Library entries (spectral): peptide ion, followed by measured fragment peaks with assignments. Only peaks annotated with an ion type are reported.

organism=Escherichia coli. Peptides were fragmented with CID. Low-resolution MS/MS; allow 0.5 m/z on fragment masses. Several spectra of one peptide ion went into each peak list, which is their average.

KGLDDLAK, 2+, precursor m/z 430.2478
147.1 6 y1
218.2 3 y2
331.3 22 y3
396.2 4 b4-H2O
397.3 5 b4-NH3
421.6 100 precursor-H2O^2
446.3 12 y4
447.4 3 y4 isotope
512.2 9 b5-NH3
513.3 3 b5-NH3 isotope
529.2 15 b5
561.3 4 y5
625.4 2 b6-NH3
642.4 3 b6
674.4 8 y6
675.4 3 y6 isotope
696.3 4 b7-NH3
713.3 12 b7
731.4 63 y7
732.4 13 y7 isotope
Confidence in the match: confident, 99%

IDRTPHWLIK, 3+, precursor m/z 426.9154
129.2 4 y1-H2O
147.2 6 y1
229.1 2 b2
351.1 28 y8^3
360.8 21 b6^2
373.4 5 y3
454.0 26 b7^2
510.5 100 b8^2
525.9 19 y8^2
559.4 16 y4
560.4 3 y4 isotope
567.0 43 b9^2
583.6 28 y9^2
720.4 5 b6
Confidence in the match: confident, 99%

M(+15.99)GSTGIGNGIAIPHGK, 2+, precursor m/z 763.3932
420.1 41 y4-H2O
438.2 100 y4
439.3 17 y4 isotope
551.1 22 y5
563.2 4 b6
618.1 14 y13^2
734.2 7 b8
906.4 11 y9
963.3 28 y10
1070.4 32 b12-H2O
1088.2 28 b12
1234.5 4 y13
Confidence in the match: confident, 99%

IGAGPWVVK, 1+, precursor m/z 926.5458
564.3 23 b6-H2O
565.2 8 b6-H2O isotope
582.3 17 b6
628.4 22 y5
653.4 28 a7
663.3 100 b7-H2O
664.3 19 b7-H2O isotope
681.3 52 b7
682.4 12 b7 isotope
685.4 31 y6
686.3 7 y6 isotope
752.4 19 a8
756.5 25 y7
762.4 73 b8-H2O
763.4 16 b8-H2O isotope
780.3 58 b8
781.4 11 b8 isotope
813.5 15 y8
908.4 47 precursor-H2O
Confidence in the match: confident, 99%